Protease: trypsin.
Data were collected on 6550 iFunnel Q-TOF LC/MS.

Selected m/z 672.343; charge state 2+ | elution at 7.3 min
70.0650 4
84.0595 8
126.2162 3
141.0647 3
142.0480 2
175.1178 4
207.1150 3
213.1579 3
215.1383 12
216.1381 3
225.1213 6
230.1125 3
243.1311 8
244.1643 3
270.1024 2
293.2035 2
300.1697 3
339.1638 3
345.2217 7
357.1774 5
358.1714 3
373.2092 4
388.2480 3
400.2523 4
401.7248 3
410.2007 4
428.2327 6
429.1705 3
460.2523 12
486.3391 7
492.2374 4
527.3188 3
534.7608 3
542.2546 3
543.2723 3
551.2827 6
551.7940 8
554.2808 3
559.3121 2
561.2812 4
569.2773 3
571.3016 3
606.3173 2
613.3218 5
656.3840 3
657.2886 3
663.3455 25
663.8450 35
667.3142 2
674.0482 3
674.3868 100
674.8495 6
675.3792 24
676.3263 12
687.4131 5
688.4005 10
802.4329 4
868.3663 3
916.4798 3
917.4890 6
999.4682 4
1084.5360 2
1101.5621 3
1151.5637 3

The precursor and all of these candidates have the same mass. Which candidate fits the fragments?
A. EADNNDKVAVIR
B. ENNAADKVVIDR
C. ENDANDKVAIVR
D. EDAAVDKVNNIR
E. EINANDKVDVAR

E. b and y ion matches: 1 for A, 2 for B, 1 for C, 1 for D and 15 for E.

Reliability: almost certain
Labelled peaks:
y1 175.1178
a2 215.1383
b2-H2O 225.1213
b2 243.1311
b3-H2O 339.1638
y3 345.2217
b3 357.1774
NDK internal 358.1714
y7^2 401.7248
b4-H2O 410.2007
y4 460.2523
b5 542.2546
y10^2 551.2827
y5 559.3121
b6 657.2886
precursor-H2O^2 663.3455
precursor-NH3^2 663.8450
y6 687.4131
y7 802.4329
y8 916.4798
b9 999.4682
y10-NH3 1084.5360
y10 1101.5621
b11-H2O 1151.5637